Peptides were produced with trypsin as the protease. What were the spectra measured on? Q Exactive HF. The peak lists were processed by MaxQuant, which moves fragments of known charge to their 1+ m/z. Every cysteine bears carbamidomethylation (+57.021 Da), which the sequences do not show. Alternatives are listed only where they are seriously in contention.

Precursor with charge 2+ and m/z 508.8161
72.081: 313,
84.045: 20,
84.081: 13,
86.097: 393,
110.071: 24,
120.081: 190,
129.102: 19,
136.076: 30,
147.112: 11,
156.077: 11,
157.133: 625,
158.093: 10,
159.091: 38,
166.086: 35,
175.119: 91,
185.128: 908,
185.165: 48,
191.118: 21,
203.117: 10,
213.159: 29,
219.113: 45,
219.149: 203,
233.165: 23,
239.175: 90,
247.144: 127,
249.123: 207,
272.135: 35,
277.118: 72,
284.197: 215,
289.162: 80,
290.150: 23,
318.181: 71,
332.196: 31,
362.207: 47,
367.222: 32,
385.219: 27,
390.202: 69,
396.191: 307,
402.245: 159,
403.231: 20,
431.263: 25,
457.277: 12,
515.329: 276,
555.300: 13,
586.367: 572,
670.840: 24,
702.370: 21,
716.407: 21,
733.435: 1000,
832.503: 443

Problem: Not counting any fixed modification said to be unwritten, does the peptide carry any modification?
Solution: The answer is no.

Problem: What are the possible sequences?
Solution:
1) ALVFALLNR	0.99

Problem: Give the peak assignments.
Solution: 175.12: y1, 289.16: y2, 402.25: y3, 515.33: y4, 586.37: y5, 733.44: y6, 367.22: y6^2, 832.50: y7, 185.13: b2, 284.20: b3, 431.26: b4, 158.09: y1-NH3, 272.14: y2-NH3, 385.22: y3-NH3, 716.41: y6-NH3, 157.13: a2, 185.17: int. LV-CO, 191.12: int. FA-CO, 213.16: int. LV, 219.11: int. FA, 219.15: int. VF-CO, 247.14: int. VF, 318.18: int. VFA, 332.20: int. FAL, 72.08: imm V, 86.10: imm L/I, 120.08: imm F

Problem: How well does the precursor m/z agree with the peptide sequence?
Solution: Compared with the calculated m/z (508.8162), the error amounts to -0.2 ppm.

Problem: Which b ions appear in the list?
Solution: b2, b3 and b4.

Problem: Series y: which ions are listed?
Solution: y1, y2, y3, y4, y5, y6 and y7.